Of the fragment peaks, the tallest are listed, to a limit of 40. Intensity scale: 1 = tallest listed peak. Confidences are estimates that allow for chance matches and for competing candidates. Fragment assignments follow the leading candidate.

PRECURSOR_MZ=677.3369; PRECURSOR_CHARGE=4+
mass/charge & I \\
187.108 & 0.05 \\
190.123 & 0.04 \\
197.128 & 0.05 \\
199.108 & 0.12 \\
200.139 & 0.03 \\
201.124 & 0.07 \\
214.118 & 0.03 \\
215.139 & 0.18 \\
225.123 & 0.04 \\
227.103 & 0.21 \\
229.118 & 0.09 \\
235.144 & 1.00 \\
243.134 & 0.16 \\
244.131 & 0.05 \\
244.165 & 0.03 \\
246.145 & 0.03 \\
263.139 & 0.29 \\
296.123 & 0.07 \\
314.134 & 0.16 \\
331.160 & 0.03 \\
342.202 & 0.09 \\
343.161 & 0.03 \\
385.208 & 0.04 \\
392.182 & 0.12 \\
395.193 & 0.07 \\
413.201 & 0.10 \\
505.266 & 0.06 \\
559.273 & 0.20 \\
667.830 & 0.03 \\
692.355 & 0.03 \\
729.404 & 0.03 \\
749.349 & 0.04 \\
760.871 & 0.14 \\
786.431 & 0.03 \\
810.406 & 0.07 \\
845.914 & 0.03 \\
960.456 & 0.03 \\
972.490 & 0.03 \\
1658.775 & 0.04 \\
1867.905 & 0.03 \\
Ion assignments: 246.145 is y3, 559.273 is y6, 786.431 is y8, 972.490 is y10, 263.139 is b2, 392.182 is b3, 505.266 is b4, 810.406 is b14^2, 385.208 is y8-17^2, 235.144 is a2, 187.108 is internal SV, 197.128 is internal VP, 199.108 is internal PE-28, 201.124 is internal SL, 214.118 is internal VN, 215.139 is internal EL-28, 225.123 is internal EL-18, 227.103 is internal PE, 229.118 is internal VE, 243.134 is internal EL, 244.131 is internal DK, 296.123 is internal PES-18, 314.134 is internal PES, 342.202 is internal VEL, 413.201 is internal VPES
Interpretation: YVELVNSLKESHGYDADKVPESVGA
Certainty: 90%
Other contenders: none close
Modifications: none | Calculated monoisotopic mass: 2705.3184 Da | Precursor error: +0.0 ppm | Matched intensity: 84% | Bond coverage: 8 of 24 | Protein match: ACB domain-containing protein (BJF96_g2366, A0A2J8D346) | Neutral mass: 2705.318 Da | Order taken from the database: Y1-V2, V5-Y14, A16-D17, K18-V19, P20-S22, V23-A25

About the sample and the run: The sample derives from Verticillium dahliae JR2. Sample conditions: strain: JR2; material: mycelium; medium: potato dextrose medium; time: 5 days growth; extract: GFP-Trap pull-down eluate. For digestion, trypsin was used. The instrument in this experiment was Q Exactive HF. The peak lists were processed by MaxQuant, which moves fragments of known charge to their 1+ m/z.